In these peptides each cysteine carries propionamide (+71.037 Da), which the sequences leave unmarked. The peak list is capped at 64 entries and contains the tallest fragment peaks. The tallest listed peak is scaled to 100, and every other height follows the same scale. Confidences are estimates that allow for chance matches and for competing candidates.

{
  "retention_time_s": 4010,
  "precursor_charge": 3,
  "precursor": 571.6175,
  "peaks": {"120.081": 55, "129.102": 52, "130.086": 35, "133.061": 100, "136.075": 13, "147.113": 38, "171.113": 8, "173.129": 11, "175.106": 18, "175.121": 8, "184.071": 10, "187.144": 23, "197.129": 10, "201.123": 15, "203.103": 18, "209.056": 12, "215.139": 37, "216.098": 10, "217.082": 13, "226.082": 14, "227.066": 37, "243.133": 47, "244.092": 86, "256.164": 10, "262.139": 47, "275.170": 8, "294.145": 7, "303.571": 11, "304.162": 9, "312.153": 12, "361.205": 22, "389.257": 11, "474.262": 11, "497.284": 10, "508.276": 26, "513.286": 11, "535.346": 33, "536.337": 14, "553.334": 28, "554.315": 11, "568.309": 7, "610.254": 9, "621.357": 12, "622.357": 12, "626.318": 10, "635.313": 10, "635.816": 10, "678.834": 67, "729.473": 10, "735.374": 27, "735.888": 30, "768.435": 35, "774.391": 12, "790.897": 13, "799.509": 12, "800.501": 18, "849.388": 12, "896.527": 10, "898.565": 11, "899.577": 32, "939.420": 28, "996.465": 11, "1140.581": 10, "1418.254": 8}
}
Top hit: DQLSEDEKFLFVDK, 0.99
Chemical formula: C77H117N17O27 | Precursor mass error: +0.1 ppm | Explained intensity: 50% | Backbone bonds with an ion: 12 of 13 | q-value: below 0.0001 | From protein: Myosin-11 (MYH11, A0A3Q1LWN6) | Taxon: Bos taurus | Observed mass: 1711.831 Da | Residues whose order the peaks leave open: D1-Q2
Marked peaks:
* 120.081 = F immonium
* 129.102 = y(1)-H2O
* 130.086 = y(1)-NH3
* 147.113 = y(1)
* 173.129 = internal LS-CO
* 201.123 = internal LS
* 216.098 = a(2)
* 217.082 = internal SE
* 226.082 = b(2)-H2O
* 227.066 = b(2)-NH3
* 244.092 = b(2)
* 262.139 = y(2)
* 361.205 = y(3)
* 389.257 = internal KFL
* 508.276 = y(4)
* 513.286 = y(8)^2
* 621.357 = y(5)
* 626.318 = y(10)-H2O^2
* 635.313 = y(10)^2
* 635.816 = y(10)^2 iso1
* 678.834 = y(11)^2
* 735.374 = y(12)^2
* 768.435 = y(6)
* 790.897 = y(13)-NH3^2
* 896.527 = y(7)
* 1140.581 = y(9)

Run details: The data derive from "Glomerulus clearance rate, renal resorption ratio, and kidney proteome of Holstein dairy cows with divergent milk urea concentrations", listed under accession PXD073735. Species: Bos taurus. The sample: strain: German Holstein; material: kidney cortex and medulla; medium: total mixed ration, 15% crude protein. Digestion of the proteins employed trypsin. Measured on Q Exactive HF.